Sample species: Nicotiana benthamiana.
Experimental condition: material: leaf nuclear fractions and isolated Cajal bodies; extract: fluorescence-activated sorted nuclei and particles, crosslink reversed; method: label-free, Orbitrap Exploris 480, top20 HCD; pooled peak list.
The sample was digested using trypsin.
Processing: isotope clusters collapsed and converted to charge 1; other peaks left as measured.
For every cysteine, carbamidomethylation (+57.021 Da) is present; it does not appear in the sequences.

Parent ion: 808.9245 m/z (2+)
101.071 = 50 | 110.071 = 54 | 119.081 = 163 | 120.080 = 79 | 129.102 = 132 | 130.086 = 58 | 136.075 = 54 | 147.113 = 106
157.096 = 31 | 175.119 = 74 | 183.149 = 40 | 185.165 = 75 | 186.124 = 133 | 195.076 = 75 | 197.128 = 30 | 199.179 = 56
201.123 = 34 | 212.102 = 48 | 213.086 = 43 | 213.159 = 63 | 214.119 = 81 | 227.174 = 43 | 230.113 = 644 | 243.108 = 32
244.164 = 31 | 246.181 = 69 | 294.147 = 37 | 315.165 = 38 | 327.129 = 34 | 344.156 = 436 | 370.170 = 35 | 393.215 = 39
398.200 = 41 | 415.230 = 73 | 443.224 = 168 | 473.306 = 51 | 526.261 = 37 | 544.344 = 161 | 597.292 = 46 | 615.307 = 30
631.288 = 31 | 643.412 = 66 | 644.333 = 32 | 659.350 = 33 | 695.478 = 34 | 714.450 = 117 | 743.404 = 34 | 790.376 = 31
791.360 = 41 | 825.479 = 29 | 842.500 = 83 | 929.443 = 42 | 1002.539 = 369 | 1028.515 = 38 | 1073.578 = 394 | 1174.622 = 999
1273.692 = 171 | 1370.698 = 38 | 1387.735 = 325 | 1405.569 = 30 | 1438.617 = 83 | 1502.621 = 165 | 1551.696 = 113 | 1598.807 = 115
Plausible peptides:
1. TQNVTACQAVANIVK - 0.99
Molecular formula: C67H117N21O23S
Explained intensity: 75%
Peak annotations: 1174.622 y11+; 230.113 b2+; 344.156 b3+; 1073.578 y10+; 1002.539 y9+; 1387.735 y13+; 1273.692 y12+; 443.224 b4+; 544.344 y5+; 186.124 NV-CO internal; 129.102 y1-H2O+; 714.450 y7+; 147.113 y1+; 842.500 y8+; 214.119 NV internal; 185.165 IV-CO internal; 415.230 a4+; 246.181 y2+; 643.412 y6+; 213.159 IV internal; 130.086 y1-NH3+; 473.306 y4+; 101.071 imm(Q); 212.102 b2-H2O+; 213.086 b2-NH3+; 1370.698 y13-NH3+; 315.165 NVT internal; 526.261 b5-H2O+; 201.123 VT internal; 327.129 b3-NH3+; 243.108 QN internal; 615.307 b6+; 825.479 y8-NH3+